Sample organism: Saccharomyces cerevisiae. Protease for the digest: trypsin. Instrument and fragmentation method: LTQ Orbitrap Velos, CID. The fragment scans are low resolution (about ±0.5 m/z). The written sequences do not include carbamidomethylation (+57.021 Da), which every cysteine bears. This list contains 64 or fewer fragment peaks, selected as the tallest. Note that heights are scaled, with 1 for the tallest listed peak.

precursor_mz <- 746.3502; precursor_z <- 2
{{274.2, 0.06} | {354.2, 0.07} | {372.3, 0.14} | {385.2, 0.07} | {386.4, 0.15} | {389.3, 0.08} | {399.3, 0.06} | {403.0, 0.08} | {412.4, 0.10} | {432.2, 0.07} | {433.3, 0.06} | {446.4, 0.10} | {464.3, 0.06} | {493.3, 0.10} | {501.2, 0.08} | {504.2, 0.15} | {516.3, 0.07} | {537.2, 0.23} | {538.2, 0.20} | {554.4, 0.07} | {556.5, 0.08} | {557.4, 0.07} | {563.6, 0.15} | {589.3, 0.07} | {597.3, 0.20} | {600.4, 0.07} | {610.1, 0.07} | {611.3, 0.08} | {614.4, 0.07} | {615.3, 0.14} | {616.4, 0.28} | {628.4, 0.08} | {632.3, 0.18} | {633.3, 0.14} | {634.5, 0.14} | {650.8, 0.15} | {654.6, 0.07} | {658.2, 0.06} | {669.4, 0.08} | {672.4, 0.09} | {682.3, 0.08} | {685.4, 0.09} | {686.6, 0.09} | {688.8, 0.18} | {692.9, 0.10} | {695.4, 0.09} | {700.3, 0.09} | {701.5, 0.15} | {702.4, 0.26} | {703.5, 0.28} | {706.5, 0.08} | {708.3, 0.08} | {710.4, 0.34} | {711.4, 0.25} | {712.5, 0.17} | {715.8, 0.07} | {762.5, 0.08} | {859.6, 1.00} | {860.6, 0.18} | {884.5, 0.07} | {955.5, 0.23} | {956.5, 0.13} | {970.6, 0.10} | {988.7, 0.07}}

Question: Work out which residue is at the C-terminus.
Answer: Lysine, K.

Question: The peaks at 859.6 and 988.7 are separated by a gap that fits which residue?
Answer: The difference is 129.1, which corresponds to glutamate (E), residue mass 129.0.

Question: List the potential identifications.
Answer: SEGETEPPQPAESK[+6.0201]
Confidence in the match: 0.99

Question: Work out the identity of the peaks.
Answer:
537.2,y5
762.5,y7
859.6,y8
988.7,y9
274.2,b3
403.0,b4
504.2,b5
955.5,b9
385.2,b4-H2O
615.3,b6-H2O
860.6,y8 isotope
956.5,b9 isotope